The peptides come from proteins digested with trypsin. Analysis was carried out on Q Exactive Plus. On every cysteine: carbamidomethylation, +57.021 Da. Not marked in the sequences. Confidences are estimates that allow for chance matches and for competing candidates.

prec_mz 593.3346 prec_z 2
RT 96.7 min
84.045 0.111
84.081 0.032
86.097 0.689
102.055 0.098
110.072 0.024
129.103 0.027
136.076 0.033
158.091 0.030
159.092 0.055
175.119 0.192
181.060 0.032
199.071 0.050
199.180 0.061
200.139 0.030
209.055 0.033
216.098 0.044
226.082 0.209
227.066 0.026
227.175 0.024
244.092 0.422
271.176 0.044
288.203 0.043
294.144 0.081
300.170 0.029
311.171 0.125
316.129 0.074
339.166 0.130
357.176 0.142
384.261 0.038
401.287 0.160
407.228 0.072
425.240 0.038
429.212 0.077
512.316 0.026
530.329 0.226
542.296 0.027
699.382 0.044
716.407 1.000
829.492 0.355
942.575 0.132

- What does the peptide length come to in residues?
  9 amino acid residues.

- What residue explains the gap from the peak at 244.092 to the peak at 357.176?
  The difference is 113.084, which corresponds to leucine or isoleucine (L/I), residue mass 113.084.

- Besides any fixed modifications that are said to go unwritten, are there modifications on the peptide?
  No, nothing to report.

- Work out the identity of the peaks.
  y5 at 716.407 | Imm-L/I at 86.097 | b2 at 244.092 | y6 at 829.492 | y4 at 530.329 | b2-H2O at 226.082 | y1 at 175.119 | y3 at 401.287 | b3 at 357.176 | y7 at 942.575 | b3-H2O at 339.166 | Imm-E-H2O at 84.045 | a1 at 102.055 | internal-IWE at 429.212 | internal-WE at 316.129 | internal-LI-CO at 199.180 | Imm-W at 159.092 | y5-NH3 at 699.382 | a2 at 216.098 | y2-NH3 at 271.176 | y2 at 288.203 | y3-NH3 at 384.261 | y1-NH3 at 158.091 | internal-IW at 300.170 | internal-LIWE at 542.296 | b2-NH3 at 227.066 | y4-H2O at 512.316 | internal-LI at 227.175

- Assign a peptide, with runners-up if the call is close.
  1) ENLIWELLR - almost certain

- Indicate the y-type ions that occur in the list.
  y1, y2, y3, y4, y5, y6 and y7.

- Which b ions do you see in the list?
  b2 and b3.